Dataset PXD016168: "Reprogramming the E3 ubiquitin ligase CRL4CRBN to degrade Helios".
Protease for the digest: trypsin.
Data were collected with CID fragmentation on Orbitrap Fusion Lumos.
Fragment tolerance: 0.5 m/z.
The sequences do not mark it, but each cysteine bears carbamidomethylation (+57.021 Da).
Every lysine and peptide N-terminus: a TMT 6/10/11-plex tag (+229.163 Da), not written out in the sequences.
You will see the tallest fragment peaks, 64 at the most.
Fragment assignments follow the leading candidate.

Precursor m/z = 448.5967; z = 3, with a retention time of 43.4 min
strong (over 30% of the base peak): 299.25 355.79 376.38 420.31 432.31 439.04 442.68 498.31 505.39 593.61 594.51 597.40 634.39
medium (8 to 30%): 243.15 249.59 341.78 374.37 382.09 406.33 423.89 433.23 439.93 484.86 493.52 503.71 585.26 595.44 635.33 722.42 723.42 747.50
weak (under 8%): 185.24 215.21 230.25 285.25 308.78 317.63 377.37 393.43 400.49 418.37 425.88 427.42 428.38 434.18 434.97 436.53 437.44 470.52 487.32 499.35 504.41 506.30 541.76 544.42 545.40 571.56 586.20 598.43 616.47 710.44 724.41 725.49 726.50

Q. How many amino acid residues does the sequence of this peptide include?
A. Length: 7 residues.

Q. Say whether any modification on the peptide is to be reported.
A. No reportable modification.

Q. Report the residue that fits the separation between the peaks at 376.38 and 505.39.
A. The step is 129.01; glutamate (E) has residue mass 129.04 and matches it.

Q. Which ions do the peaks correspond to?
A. 376.38 [y1 +K]; 505.39 [y2 +E]; 634.39 [y3 +E]; 747.50 [y4 +L]; 374.37 [y4^2]; 423.89 [y5^2 +V]; 498.31 [b2 +MH]; 249.59 [b2^2]; 597.40 [b3 +V]; 299.25 [b3^2]; 710.44 [b4 +L]; 355.79 [b4^2]; 420.31 [b5^2 +E]; 484.86 [b6^2 +E]; 487.32 [y2-H2O]; 442.68 [prec-H2O^3]; 377.37 [y1 isotope]; 499.35 [b2 isotope]; 506.30 [y2 isotope]; 598.43 [b3 isotope]; 635.33 [y3 isotope]

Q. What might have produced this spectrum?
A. MHVLEEK
Posterior probability: 99%

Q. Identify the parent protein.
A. NFX1-type zinc finger-containing protein 1 (ZNFX1, Q9P2E3), residues 1722 to 1728.

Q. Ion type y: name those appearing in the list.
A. y1, y2, y3, y4 and y5.

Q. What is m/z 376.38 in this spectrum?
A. m/z 376.38 represents y1, namely the last residue (K), charge 1+.